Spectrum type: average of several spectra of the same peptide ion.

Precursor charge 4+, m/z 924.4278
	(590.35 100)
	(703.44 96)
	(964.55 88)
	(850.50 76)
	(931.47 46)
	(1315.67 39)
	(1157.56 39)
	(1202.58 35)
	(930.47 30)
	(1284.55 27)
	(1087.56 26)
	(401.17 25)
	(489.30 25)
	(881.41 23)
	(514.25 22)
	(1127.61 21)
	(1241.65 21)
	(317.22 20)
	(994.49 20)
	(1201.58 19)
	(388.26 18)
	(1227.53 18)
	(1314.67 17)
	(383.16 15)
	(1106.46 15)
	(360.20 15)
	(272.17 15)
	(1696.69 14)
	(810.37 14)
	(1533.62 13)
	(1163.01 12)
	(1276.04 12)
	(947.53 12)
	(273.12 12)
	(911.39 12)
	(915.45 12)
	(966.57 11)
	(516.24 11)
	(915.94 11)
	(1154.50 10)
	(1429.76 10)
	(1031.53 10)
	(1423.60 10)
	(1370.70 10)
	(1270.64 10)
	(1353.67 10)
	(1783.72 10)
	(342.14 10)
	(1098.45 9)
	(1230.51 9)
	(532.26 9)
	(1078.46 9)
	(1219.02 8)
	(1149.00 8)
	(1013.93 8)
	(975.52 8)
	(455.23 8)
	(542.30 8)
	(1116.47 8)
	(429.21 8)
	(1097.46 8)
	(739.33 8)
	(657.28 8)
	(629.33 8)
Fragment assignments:
317.22  y3 +GLK
388.26  y4 +A
489.30  y5 +T
590.35  y6 +T
703.44  y7 +I
850.50  y8 +F
964.55  y9 +N
1127.61  y10 +Y
1241.65  y11 +N
1370.70  y12 +E
273.12  b3 +GNT
1116.47  b10
1230.51  b11 +N
1533.62  b14 +TSD
1696.69  b15 +Y
1783.72  b16 +S
1013.93  b18^2 +KN(deam)
1106.46  b21^2 +GAG
1163.01  b22^2 +I
1227.53  b23^2 +E
1284.55  b24^2 +N
947.53  y9-17
1353.67  y12-17
342.14  b4-18
455.23  b5-18
1098.45  b10-18
657.28  b12-18^2
1097.46  b21-18^2
1219.02  b23-17^2
1276.04  b24-17^2
What it could be: {"GNTSLYDHNNNTSDYSKN(deam)GAGIENYNFITTAGLK": 0.99}
PTMs: deamidation on N18
Formula: C158H236N44O59
Monoisotopic mass: 3693.6819 Da
Intensity explained: 55%
Protein's organism: Escherichia coli
Order not fixed by the main ion series: G1-T3, S4-N10, T12-D14, K17-N18, G19-G21, G32-K34

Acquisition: The sample is from Escherichia coli. MS/MS fragmentation: HCD.